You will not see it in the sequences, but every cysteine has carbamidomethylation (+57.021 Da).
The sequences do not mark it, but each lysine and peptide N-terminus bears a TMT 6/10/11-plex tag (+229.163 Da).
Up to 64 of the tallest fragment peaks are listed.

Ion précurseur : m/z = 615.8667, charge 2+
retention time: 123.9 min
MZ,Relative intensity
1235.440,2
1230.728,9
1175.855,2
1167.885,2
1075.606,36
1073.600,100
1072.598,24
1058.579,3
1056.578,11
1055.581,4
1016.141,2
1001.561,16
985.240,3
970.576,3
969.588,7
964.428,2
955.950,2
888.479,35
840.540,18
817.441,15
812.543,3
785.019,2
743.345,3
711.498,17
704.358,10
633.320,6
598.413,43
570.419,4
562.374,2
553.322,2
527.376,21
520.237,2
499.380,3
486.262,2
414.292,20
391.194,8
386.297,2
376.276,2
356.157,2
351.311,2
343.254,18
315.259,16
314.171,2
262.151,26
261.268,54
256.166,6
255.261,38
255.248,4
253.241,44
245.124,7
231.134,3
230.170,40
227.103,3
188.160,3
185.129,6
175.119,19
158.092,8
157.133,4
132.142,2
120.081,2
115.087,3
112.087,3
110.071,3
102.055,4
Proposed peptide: LALALEESR
Reliability: very high, 99%
Could also be: nothing close
Mods: only the fixed ones; Monoisotopic mass: 1229.7182 Da; Mass error: +0.5 ppm; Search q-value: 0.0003; Source protein: Epsin (MGAL_10B004410, A0A8B6GBS8); Protein positions: 255-263; Neutral mass: 1229.719 Da
Ions assigned:
598.413 b4
230.170 tag ion
888.479 y8
262.151 y2
527.376 b3
414.292 b2
175.119 y1
840.540 b6
343.254 b1
711.498 b5
315.259 a1
817.441 y7
704.358 y6
1230.728 precursor
391.194 y3
158.092 y1-NH3
969.588 b7
245.124 y2-NH3
633.320 y5
256.166 internal ALA
102.055 imm. E
570.419 a4
112.087 imm. R-NH3
499.380 a3
812.543 a6
314.171 internal ALE
520.237 y4
386.297 a2

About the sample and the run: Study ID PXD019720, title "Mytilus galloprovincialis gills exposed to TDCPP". Biological source: Mytilus galloprovincialis. Experimental condition: run type: fraction series; material: gills; mixed conditions: control, solvent control (acetone) and TDCPP 10 µg/L at 7 and 28 days; extract: high pH reversed-phase peptide fraction; fraction: fraction 4. Enzymatic digestion was performed using trypsin. Instrument: LTQ Orbitrap Elite.